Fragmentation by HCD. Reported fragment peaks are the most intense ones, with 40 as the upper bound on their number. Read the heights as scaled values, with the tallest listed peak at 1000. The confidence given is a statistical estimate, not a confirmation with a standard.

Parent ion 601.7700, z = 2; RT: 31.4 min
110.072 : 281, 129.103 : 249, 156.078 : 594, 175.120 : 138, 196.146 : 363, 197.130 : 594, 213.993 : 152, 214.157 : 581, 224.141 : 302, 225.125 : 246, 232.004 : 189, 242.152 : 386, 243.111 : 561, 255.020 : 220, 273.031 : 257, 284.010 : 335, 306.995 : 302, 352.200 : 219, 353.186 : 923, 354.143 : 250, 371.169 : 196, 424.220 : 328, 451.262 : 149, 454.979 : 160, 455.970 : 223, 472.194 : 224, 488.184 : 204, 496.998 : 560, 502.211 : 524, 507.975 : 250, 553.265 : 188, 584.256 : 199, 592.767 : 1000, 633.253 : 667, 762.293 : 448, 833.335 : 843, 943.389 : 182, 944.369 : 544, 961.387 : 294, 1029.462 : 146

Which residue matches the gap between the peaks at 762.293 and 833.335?
The gap amounts to 71.042; the matching residue is alanine (A) at residue mass 71.037.

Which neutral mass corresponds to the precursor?
Neutral mass: 1201.525 Da; formula: (m/z − 1.00728) × 2.

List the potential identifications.
QLQAEMMQSH
Conf.: secure
Lower-ranked matches: none

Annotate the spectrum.
110.072 (Imm-H), 156.078 (y1), 214.157 (a2), 224.141 (b2-H2O), 225.125 (b2-NH3), 242.152 (b2), 243.111 (y2), 352.200 (b3-H2O), 353.186 (b3-NH3), 354.143 (y3-NH3), 371.169 (y3), 424.220 (b4-NH3), 472.194 (y8-H2O++), 502.211 (y4), 553.265 (b5-NH3), 592.767 (p-H2O++), 633.253 (y5), 762.293 (y6), 833.335 (y7), 944.369 (y8-NH3), 961.387 (y8), 1029.462 (b9-H2O)

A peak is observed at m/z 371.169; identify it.
The peak at m/z 371.169 is assigned to y3, which represents the last 3 residues (QSH), charge 1+.

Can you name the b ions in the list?
b2.